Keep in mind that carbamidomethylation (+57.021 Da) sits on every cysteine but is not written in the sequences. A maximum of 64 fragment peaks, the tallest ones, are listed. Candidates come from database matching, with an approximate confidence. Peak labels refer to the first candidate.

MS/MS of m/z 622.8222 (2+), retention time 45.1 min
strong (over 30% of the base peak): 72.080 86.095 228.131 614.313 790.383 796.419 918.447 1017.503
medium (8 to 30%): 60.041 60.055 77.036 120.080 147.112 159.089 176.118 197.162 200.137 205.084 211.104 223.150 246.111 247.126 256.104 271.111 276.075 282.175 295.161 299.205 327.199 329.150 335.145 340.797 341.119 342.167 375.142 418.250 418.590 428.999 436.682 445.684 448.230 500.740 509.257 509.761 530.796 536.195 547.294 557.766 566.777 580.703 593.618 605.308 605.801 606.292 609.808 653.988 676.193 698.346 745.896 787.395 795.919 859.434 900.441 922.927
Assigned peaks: 335.145: y2 +CR | 448.230: y3 +L | 547.294: y4 +V | 790.383: y6 +NE | 918.447: y7 +Q | 1017.503: y8 +V | 509.257: y8²⁺ | 228.131: b2 +LN | 327.199: b3 +V | 698.346: b6 +QNE | 900.441: y7-H2O | 500.740: y8-NH3²⁺ | 557.766: y9-NH3²⁺ | 211.104: b2-NH3 | 200.137: a2 | 299.205: a3 | 614.313: p-NH3²⁺ | 72.080: immonium V | 86.095: immonium L/I
Putative IDs: {"LNVQNEVLCR": "secure, 99%"}
Formula: C51H89N17O17S
Calculated monoisotopic mass: 1243.6343 Da
Intensity explained: 48%
Cleavages seen: 6 of 9
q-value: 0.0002
From protein: Threonine dehydratase (L484_022629, W9RGL2)
Protein positions: 524-533
Precursor neutral mass: 1243.630 Da
Order not shown by the fragments: L1-N2, N5-E6, C9-R10

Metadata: The sample derives from Morus alba. Recorded for this sample: material: suspension culture cells; extract: total protein, phenol extraction, tryptic digest. Peptides were generated by digestion with trypsin. Instrument = 6550 iFunnel Q-TOF LC/MS; fragmentation = CID.